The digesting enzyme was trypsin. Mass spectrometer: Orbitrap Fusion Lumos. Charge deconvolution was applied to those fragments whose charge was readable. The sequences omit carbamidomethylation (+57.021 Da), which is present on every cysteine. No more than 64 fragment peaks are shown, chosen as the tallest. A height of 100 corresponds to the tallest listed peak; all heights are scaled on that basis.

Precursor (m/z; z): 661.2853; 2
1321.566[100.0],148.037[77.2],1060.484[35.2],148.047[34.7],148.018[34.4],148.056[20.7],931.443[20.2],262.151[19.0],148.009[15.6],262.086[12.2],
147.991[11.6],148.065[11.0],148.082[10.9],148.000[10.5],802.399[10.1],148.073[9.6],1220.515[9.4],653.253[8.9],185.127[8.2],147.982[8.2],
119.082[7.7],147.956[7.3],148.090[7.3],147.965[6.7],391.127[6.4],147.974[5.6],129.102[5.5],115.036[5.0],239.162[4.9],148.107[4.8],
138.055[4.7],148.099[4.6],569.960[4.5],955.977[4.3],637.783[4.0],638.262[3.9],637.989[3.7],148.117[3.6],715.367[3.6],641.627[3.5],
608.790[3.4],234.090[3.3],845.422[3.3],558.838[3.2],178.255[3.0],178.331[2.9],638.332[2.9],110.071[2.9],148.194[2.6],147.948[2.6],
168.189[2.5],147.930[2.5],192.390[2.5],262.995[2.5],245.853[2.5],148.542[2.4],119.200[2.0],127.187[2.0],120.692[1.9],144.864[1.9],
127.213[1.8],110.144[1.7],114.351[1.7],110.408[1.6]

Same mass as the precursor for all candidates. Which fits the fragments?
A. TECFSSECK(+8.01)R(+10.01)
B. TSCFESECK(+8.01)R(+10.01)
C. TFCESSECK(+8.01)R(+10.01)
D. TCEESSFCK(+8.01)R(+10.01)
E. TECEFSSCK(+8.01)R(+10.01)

The answer is D, TCEESSFCK(+8.01)R(+10.01).

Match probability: 99%
Labelled peaks: y1 = 185.127; a2 = 234.090; b2 = 262.086; b3 = 391.127; y5 = 715.367; y6 = 802.399; y7 = 931.443; y8 = 1060.484; y9 = 1220.515; prec = 1321.566